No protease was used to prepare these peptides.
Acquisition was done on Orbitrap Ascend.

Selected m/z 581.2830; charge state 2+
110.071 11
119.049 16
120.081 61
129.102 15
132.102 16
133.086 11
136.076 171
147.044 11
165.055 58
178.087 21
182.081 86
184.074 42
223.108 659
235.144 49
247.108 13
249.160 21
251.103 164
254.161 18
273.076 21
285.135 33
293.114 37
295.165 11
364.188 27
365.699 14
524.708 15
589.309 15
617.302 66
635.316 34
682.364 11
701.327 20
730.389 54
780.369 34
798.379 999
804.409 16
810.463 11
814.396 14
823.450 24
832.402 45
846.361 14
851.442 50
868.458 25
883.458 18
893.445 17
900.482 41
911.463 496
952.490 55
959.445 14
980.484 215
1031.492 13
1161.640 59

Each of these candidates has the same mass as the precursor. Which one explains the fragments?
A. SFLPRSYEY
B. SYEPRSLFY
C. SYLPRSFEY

SYLPRSFEY, choice C.

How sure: near certain
Matched peaks:
mz,ion
798.379,y6
223.108,a2
911.463,y7
980.484,b8
136.076,immonium Y
251.103,b2
182.081,y1
617.302,PRSFE internal
120.081,immonium F
952.490,a8
851.442,b7
293.114,y2-H2O
780.369,y6-H2O
364.188,b3
823.450,a7
701.327,y5
254.161,PR internal
893.445,y7-H2O